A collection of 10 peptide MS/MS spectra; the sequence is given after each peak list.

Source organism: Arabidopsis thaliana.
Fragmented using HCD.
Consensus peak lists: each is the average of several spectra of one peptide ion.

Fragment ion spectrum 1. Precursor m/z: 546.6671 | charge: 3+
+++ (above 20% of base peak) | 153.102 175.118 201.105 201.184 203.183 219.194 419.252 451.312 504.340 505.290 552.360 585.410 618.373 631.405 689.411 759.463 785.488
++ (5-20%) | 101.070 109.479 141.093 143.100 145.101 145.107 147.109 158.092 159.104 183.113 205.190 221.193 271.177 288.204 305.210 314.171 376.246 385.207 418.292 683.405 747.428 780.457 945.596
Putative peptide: (itraq8)-NIVQVPMTK(itraq8), 99%
Molecular formula: C59[13C]14H128N18[15N]2O19S
Explained intensity: 32%
Protein match: Small ribosomal subunit protein uS5c (rps5, P93014)
Interpreted peaks:
m/z 419.252: b1+
m/z 451.312: y1+
m/z 631.405: b3+
m/z 504.340: a2+
m/z 759.463: b4+
m/z 552.360: y2+
m/z 780.457: y4+
m/z 101.070: immonium Q
m/z 305.210: cleaved tag
m/z 683.405: y3+

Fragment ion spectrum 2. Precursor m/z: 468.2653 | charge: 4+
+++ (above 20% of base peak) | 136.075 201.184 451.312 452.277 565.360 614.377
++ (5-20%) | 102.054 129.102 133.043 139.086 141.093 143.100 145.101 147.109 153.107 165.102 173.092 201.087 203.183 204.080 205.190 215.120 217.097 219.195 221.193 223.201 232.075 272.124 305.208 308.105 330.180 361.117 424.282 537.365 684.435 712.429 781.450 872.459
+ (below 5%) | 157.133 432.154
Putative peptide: (itraq8)-FLFC(cam)AEAIYK(itraq8), 99%
Molecular formula: C75[13C]14H136N18[15N]2O21S
Explained intensity: 73%
Protein match: Ribulose bisphosphate carboxylase large chain (rbcL, O03042)
Interpreted peaks:
m/z 136.075: immonium Y
m/z 452.277: b1+
m/z 565.360: b2+
m/z 451.312: y1+
m/z 614.377: y2+
m/z 133.043: immonium C(cam)
m/z 712.429: b3+
m/z 361.117: C(cam)AE internal
m/z 424.282: a1+
m/z 201.087: AE internal
m/z 204.080: C(cam)A-CO internal
m/z 232.075: C(cam)A internal
m/z 537.365: a2+
m/z 305.208: cleaved tag
m/z 102.054: immonium E
m/z 872.459: b4+
m/z 173.092: AE-CO internal
m/z 684.435: a3+
m/z 308.105: FC(cam) internal
m/z 272.124: AEA internal
m/z 432.154: C(cam)AEA internal

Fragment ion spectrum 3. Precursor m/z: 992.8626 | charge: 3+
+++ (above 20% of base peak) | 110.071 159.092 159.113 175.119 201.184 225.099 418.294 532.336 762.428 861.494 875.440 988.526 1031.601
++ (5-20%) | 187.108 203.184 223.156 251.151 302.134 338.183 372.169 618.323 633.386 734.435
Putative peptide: (itraq8)-LNTEVLGVSVDSVFSHLAWVQTDR, 90%
Molecular formula: C126[13C]7H210N35[15N]O41
Explained intensity: 95%
Interpreted peaks:
m/z 762.428: b4+
m/z 110.071: immonium H
m/z 861.494: b5+
m/z 175.119: y1+
m/z 418.294: b1+
m/z 225.099: SH internal
m/z 532.336: b2+
m/z 1031.601: b7+
m/z 875.440: y7+
m/z 159.113: VS-CO internal
m/z 159.092: immonium W
m/z 988.526: y8+
m/z 187.108: VS internal
m/z 251.151: HL internal
m/z 633.386: b3+
m/z 338.183: SHL internal
m/z 734.435: a4+
m/z 372.169: FSH internal
m/z 302.134: SVD internal
m/z 618.323: y5+
m/z 223.156: HL-CO internal

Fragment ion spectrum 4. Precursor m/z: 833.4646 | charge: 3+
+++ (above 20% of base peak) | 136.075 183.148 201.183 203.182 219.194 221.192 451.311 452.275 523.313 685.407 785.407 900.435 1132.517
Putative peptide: (itraq8)-FAFDDYSLLNLPISFK(itraq8), 90%
Molecular formula: C106[13C]14H180N24[15N]2O31
Explained intensity: 68%
Protein match: Granule-bound starch synthase 1, chloroplastic/amyloplastic (GBSS1, Q9MAQ0)
Interpreted peaks:
m/z 900.435: b5+
m/z 136.075: immonium Y
m/z 452.275: b1+
m/z 451.311: y1+
m/z 1132.517: b7-H2O+
m/z 523.313: b2+
m/z 785.407: b4+
m/z 685.407: y3+

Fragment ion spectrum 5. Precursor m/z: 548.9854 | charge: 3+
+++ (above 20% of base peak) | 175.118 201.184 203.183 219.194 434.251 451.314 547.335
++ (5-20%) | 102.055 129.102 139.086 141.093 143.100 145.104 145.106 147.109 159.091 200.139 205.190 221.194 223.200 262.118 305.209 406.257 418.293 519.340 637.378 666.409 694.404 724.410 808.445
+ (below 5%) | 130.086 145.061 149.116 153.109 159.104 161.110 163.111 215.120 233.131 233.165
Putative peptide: (itraq8)-EIFNISGEK(itraq8), 99%
Molecular formula: C60[13C]14H121N17[15N]2O22
Explained intensity: 53%
Protein match: Chloroplast stem-loop binding protein of 41 kDa b, chloroplastic (CSP41B, Q9SA52)
Interpreted peaks:
m/z 434.251: b1+
m/z 547.335: b2+
m/z 451.314: y1+
m/z 808.445: b4+
m/z 694.404: b3+
m/z 519.340: a2+
m/z 262.118: FN internal
m/z 724.410: y4+
m/z 406.257: a1+
m/z 637.378: y3+
m/z 305.209: cleaved tag
m/z 102.055: immonium E
m/z 666.409: a3+
m/z 145.061: SG internal

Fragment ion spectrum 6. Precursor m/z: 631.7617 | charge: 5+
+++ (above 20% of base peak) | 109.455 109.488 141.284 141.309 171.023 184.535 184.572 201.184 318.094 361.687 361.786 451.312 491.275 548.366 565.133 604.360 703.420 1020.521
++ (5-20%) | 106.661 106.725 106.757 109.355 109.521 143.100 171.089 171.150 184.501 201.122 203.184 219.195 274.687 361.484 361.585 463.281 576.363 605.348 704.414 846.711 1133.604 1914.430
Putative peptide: (itraq8)-GELVSDDLVVGIIDEAMNK(itraq8)PK(itraq8), 90%
Molecular formula: C118[13C]21H236N33[15N]3O43S
Explained intensity: 44%
Protein match: Adenylate kinase 4 (ADK1, O82514)
Interpreted peaks:
m/z 491.275: b2+
m/z 604.360: b3+
m/z 548.366: y2+
m/z 318.094: SDD internal
m/z 1020.521: b7+
m/z 703.420: b4+
m/z 451.312: y1+
m/z 576.363: a3+
m/z 463.281: a2+
m/z 274.687: y2++
m/z 1133.604: b8+
m/z 704.414: y7-H2O++

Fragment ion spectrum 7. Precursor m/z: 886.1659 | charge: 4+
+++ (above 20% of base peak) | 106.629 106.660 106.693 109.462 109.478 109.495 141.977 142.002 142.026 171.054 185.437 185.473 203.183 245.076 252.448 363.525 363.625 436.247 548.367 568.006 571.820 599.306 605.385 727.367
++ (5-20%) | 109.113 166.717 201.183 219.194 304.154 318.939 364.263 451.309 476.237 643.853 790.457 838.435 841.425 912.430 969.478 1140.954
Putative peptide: (itraq8)-MYQGGAGGEAGGPGASGMDEDEAPPASGGAGPK(itraq8), 90%
Molecular formula: C133[13C]14H229N41[15N]2O54S2
Explained intensity: 28%
Protein match: Heat shock 70 kDa protein 2 (HSP70-2, P22954)
Interpreted peaks:
m/z 571.820: y10++
m/z 436.247: b1+
m/z 605.385: y3+
m/z 727.367: b3+
m/z 548.367: y2+
m/z 599.306: b2+
m/z 912.430: b6+
m/z 969.478: b7+
m/z 451.309: y1+
m/z 841.425: b5+
m/z 790.457: y6+

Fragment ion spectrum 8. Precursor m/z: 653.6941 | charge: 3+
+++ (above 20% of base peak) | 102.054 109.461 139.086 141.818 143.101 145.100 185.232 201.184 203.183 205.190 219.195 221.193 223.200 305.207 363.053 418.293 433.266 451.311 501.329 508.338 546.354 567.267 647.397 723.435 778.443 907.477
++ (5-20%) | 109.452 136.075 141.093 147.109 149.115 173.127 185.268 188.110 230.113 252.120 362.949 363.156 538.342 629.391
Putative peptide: (itraq8)-ITQMEESISQGK(itraq8), 99%
Molecular formula: C69[13C]14H143N21[15N]2O28S
Explained intensity: 33%
Interpreted peaks:
m/z 418.293: b1+
m/z 451.311: y1+
m/z 647.397: b3+
m/z 508.338: y2+
m/z 778.443: b4+
m/z 305.207: cleaved tag
m/z 501.329: b2-H2O+
m/z 102.054: immonium E
m/z 723.435: y4+
m/z 907.477: b5+
m/z 629.391: b3-H2O+

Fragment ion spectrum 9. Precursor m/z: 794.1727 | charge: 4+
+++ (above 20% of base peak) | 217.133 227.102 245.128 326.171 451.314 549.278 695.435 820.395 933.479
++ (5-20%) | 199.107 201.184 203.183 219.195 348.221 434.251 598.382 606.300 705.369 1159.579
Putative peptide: (itraq8)-EDGVDIPEVLQPFMGGETFLPFK(itraq8), 90%
Molecular formula: C133[13C]14H225N31[15N]2O42S
Explained intensity: 92%
Protein match: Serine--tRNA ligase, cytoplasmic (At5g27470, Q39230)
Interpreted peaks:
m/z 820.395: b5+
m/z 695.435: y3+
m/z 933.479: b6+
m/z 227.102: PE internal
m/z 217.133: PF-CO internal
m/z 451.314: y1+
m/z 549.278: b2+
m/z 245.128: PF internal
m/z 326.171: DIP internal
m/z 598.382: y2+
m/z 434.251: b1+
m/z 606.300: b3+
m/z 348.221: y3++
m/z 199.107: PE-CO internal
m/z 705.369: b4+
m/z 1159.579: b8+

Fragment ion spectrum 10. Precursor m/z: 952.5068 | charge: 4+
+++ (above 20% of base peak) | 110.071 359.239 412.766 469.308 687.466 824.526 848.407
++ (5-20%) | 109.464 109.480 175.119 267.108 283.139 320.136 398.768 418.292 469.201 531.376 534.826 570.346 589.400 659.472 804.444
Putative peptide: (itraq8)-ILGVHIMAPNAGELIHEAVLAINYDASSEDIAR, 90%
Molecular formula: C161[13C]7H272N45[15N]O52S
Explained intensity: 89%
Protein match: Dihydrolipoyl dehydrogenase 1, mitochondrial (LPD1, Q9M5K3)
Interpreted peaks:
m/z 110.071: immonium H
m/z 687.466: b4+
m/z 412.766: b5++
m/z 848.407: y8+
m/z 359.239: y3+
m/z 469.308: b6++
m/z 824.526: b5+
m/z 418.292: b1+
m/z 804.444: b13++
m/z 175.119: y1+
m/z 659.472: a4+
m/z 570.346: b8++
m/z 531.376: b2+
m/z 469.201: PNAGE internal
m/z 534.826: b7++
m/z 267.108: HE internal
m/z 283.139: APN internal